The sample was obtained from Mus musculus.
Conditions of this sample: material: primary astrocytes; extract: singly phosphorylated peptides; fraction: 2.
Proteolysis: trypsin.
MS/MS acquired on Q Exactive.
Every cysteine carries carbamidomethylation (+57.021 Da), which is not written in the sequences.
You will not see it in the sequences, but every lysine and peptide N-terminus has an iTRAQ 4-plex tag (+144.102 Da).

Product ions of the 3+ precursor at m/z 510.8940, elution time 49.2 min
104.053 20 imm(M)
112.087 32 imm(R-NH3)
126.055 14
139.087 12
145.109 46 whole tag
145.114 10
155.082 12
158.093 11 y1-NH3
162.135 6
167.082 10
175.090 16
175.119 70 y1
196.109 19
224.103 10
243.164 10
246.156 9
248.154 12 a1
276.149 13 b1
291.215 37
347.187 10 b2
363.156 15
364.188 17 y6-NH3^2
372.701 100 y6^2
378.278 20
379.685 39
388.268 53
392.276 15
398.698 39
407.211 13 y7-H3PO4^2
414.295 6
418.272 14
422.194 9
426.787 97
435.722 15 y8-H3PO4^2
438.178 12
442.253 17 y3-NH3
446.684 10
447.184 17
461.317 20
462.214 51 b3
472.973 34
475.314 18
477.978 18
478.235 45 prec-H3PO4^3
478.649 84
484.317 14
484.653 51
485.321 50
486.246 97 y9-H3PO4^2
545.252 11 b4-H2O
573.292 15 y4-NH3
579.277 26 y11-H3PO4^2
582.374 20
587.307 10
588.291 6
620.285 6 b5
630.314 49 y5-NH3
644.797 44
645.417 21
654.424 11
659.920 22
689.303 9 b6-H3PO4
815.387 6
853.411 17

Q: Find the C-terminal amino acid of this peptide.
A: Arginine, R.

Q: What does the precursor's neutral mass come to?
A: Computed: 1529.660 Da. Method: (m/z − 1.00728) × 3.

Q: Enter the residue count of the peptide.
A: Length: 12 residues.

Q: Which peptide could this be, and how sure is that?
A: MADTGS(+79.97)PGMQRR 99%

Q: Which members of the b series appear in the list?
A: b1, b2, b3 and b5.

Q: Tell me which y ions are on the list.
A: y1 and y6.